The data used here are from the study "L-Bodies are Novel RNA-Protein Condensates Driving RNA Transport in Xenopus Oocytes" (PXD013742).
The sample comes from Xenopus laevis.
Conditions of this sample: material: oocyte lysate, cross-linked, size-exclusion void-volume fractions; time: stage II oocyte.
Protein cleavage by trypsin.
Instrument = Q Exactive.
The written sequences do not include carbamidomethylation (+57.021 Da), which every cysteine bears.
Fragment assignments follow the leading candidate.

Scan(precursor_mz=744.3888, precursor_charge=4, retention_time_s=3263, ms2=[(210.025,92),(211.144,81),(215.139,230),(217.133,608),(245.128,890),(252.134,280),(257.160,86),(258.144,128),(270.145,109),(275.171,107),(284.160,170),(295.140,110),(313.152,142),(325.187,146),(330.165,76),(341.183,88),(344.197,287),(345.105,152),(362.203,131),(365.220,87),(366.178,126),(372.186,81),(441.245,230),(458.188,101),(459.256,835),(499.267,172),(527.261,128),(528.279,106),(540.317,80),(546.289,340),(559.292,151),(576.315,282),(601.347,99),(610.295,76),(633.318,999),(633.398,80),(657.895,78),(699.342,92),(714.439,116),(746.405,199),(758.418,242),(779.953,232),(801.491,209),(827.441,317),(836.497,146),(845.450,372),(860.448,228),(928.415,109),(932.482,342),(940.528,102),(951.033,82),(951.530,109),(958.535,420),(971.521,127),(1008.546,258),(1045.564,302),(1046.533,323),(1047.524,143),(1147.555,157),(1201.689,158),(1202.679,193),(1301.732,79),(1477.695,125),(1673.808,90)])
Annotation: y2 (275.17), y3 (362.20), y4 (459.26), y5 (546.29), y6 (633.32), y7 (746.41), y8 (860.45), y11 (1147.56), y14 (1477.70), y16 (1673.81), b5 (576.32), b8 (845.45), b9 (958.54), b12 (1301.73), y2-H2O (257.16), y2-NH3 (258.14), y3-H2O (344.20), y4-H2O (441.25), y5-H2O (528.28), b5-NH3 (559.29), b8-H2O (827.44), b9-H2O (940.53), internal IP (211.14), internal TI (215.14), internal PF-CO (217.13), internal PF (245.13), internal PAT-H2O (252.13), internal PAT (270.15), internal PVS (284.16), internal PSQ-H2O (295.14), internal PSQ (313.15), internal PVSG (341.18), internal PVSGW (527.26), internal PFVPV (540.32)
Peptide: KIGYNPATIPFVPVSGWTGENISSPSQK 99%
PTMs: none | Chemical formula: C136H208N34O41 | Theoretical neutral mass: 2973.5236 Da | Precursor mass error: +0.8 ppm | Bond coverage: 13 of 27 | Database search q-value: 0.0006 | Observed mass: 2973.526 Da | Residues whose order the peaks leave open: K1-N5, P6-T8, P10-V12, P13-V14, S15-W17, T18-E20, Q27-K28